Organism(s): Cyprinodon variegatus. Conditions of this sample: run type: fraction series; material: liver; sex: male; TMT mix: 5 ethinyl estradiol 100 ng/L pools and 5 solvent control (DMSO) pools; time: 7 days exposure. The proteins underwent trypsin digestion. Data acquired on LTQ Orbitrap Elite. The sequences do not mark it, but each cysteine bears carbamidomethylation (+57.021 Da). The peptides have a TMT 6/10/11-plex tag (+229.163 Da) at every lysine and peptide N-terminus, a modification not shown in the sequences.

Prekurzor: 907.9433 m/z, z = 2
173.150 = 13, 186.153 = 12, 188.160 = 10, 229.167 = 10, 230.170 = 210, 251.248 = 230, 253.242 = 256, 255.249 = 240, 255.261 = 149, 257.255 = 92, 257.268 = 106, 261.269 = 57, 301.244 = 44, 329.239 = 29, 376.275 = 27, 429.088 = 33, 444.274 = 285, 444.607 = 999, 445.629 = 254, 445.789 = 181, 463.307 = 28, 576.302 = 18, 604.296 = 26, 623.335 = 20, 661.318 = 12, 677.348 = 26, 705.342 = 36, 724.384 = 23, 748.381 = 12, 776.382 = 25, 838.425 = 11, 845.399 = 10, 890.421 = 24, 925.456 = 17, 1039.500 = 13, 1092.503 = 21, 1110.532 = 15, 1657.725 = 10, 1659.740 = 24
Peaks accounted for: 376.275 [y1], 463.307 [y2], 623.335 [y3], 724.384 [y4], 838.425 [y5], 925.456 [y6], 1039.500 [y7], 1110.532 [y8], 329.239 [b1], 604.296 [b3], 705.342 [b4], 776.382 [b5], 890.421 [b6], 301.244 [a1], 576.302 [a3], 677.348 [a4], 748.381 [a5], 230.170 [whole tag]
First choice: VDCTANSNTCSK [probable, 90%]
Error: +0.9 ppm
Bonds covered: 10 of 11
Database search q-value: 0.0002
From protein: Protein disulfide-isomerase (A0A3Q2DYC6)
Residues: 72-83
Precursor neutral mass: 1813.872 Da
Stretches of unproven order: D2-C3